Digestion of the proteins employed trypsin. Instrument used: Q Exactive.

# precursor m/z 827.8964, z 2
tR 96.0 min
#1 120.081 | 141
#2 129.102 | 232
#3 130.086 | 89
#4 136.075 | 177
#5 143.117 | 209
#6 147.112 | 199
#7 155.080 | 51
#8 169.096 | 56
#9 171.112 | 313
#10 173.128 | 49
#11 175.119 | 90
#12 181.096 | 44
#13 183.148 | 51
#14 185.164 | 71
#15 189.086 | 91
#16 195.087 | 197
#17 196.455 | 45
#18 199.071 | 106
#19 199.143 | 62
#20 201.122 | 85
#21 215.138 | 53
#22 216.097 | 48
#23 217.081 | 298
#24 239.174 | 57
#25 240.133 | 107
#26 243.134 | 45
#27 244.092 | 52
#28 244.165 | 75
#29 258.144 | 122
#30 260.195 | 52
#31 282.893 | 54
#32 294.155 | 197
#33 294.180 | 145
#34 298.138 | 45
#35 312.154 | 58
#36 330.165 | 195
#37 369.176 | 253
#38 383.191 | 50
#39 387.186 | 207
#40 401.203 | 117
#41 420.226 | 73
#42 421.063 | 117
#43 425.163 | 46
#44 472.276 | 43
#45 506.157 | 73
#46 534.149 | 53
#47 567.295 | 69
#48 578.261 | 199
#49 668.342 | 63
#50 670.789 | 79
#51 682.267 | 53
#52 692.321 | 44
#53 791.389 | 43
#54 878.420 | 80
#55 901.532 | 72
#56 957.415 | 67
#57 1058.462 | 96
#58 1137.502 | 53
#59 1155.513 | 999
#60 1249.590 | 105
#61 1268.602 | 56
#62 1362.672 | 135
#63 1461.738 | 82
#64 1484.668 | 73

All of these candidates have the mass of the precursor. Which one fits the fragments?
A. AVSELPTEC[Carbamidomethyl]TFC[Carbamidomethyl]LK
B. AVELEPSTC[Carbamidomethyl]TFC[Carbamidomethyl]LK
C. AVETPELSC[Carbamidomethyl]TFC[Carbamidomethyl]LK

A, which is AVSELPTEC[Carbamidomethyl]TFC[Carbamidomethyl]LK. b and y ions that find a matching peak: 14 for A, 7 for B and 8 for C.

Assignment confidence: 99%
Assigned peaks: immonium F at 120.081, y1-H2O at 129.102, y1-NH3 at 130.086, a2 at 143.117, y1 at 147.112, b2 at 171.112, int SE-CO at 189.086, int SE-H2O at 199.071, int EL-CO at 215.138, int SE at 217.081, b3-H2O at 240.133, int EL at 243.134, b3 at 258.144, y2 at 260.195, int SEL-H2O at 312.154, int SEL at 330.165, b4-H2O at 369.176, b4 at 387.186, y3 at 420.226, y4 at 567.295, y9++ at 578.261, y5 at 668.342, y7 at 957.415, y8 at 1058.462, y9-H2O at 1137.502, y9 at 1155.513, y10 at 1268.602, y12 at 1484.668